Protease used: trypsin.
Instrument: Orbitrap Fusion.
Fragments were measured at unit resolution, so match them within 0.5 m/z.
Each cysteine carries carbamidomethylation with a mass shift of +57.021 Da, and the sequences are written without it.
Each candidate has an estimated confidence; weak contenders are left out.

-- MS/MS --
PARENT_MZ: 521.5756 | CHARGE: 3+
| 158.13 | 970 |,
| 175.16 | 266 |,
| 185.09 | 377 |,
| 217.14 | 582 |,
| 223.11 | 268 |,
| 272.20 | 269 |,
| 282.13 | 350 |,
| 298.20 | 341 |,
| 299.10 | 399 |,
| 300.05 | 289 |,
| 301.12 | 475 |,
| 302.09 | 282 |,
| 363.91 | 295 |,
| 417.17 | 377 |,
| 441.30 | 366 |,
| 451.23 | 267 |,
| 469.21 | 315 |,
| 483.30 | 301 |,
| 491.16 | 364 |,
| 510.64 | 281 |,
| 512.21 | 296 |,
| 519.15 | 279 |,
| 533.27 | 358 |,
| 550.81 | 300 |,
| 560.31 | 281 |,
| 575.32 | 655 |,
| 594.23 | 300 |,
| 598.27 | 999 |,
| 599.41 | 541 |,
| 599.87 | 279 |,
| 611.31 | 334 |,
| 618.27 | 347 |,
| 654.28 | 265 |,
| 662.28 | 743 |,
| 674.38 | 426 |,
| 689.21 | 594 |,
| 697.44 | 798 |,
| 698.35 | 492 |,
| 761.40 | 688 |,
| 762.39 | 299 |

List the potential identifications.
NETTNELVENM(+15.99)PR [near certain, 99%]

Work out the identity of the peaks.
{"662.28": "y5", "761.40": "y6", "689.21": "b6", "533.27": "y4", "762.39": "y6 isotope", "560.31": "b5", "272.20": "y2", "451.23": "b8++", "175.16": "y1"}

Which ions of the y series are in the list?
y1, y2, y4, y5 and y6.